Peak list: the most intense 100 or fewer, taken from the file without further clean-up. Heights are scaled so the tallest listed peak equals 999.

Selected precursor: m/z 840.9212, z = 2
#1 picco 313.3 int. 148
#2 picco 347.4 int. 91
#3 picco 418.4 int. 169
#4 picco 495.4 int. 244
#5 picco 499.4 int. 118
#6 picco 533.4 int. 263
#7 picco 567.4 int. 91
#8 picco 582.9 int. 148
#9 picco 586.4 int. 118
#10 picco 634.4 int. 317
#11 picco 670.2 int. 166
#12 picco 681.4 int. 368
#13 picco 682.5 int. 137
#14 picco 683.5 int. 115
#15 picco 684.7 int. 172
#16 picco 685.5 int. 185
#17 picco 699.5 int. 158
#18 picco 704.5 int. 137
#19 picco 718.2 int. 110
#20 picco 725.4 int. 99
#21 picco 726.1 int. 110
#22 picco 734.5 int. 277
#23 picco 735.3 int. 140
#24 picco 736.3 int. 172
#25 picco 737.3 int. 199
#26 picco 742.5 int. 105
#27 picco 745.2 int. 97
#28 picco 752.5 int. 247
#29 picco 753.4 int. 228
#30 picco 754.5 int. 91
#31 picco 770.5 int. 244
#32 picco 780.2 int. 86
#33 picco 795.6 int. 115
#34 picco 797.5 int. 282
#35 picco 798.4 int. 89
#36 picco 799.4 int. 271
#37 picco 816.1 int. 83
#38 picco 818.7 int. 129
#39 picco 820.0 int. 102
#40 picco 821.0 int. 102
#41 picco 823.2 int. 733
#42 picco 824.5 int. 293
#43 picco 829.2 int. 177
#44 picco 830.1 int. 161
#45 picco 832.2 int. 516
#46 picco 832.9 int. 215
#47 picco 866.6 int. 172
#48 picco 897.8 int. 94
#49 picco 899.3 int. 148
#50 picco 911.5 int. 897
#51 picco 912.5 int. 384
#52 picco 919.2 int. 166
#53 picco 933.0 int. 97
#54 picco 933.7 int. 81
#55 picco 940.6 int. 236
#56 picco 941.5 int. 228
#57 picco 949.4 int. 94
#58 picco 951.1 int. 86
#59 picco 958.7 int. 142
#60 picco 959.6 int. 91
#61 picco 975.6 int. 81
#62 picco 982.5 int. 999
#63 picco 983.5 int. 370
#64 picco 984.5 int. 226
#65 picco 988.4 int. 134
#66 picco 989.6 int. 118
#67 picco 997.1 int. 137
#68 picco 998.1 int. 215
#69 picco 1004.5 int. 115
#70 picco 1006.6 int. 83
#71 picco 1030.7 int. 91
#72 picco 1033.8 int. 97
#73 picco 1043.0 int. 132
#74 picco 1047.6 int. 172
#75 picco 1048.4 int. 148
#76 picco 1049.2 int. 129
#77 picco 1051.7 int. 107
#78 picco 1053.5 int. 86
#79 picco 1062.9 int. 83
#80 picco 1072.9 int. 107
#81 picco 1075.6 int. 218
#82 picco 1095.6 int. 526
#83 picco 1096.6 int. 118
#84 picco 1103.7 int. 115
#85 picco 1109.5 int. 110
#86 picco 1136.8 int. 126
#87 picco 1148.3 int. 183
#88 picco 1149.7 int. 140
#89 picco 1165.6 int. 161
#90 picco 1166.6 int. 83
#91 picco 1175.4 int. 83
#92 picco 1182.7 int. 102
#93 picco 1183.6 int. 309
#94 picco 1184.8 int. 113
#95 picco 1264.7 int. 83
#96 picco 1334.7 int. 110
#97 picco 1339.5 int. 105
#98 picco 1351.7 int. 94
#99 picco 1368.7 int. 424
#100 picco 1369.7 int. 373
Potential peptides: {"NVVWSIANYTDATAR": "99%"}
Modifications: none
Formula: C74H113N21O24
Error: +0.7 ppm
Explained intensity: 42%
Cleavages seen: 11 of 14
Observed mass: 1679.828 Da
Peak identities: [(418.4, "y4"), (533.4, "y5"), (634.4, "y6"), (797.5, "y7"), (911.5, "y8"), (982.5, "y9"), (1095.6, "y10"), (1182.7, "y11"), (1368.7, "y12"), (734.5, "y13^2+"), (313.3, "b3"), (499.4, "b4"), (586.4, "b5"), (699.5, "b6"), (770.5, "b7"), (1047.6, "b9"), (1334.7, "b12"), (1165.6, "y11-NH3"), (1351.7, "y12-NH3"), (681.4, "b6-H2O"), (832.2, "prec-H2O^2+"), (798.4, "y7 iso1"), (912.5, "y8 iso1"), (983.5, "y9 iso1"), (1096.6, "y10 iso1"), (1166.6, "y11-NH3 iso1"), (1369.7, "y12 iso1")]

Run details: Species listed for the study: Bathymodiolus thermophilus and Bathymodiolus azoricus. Sample details: material: gill tissue. Protein cleavage by trypsin. Fragment m/z values are accurate only to about 0.5.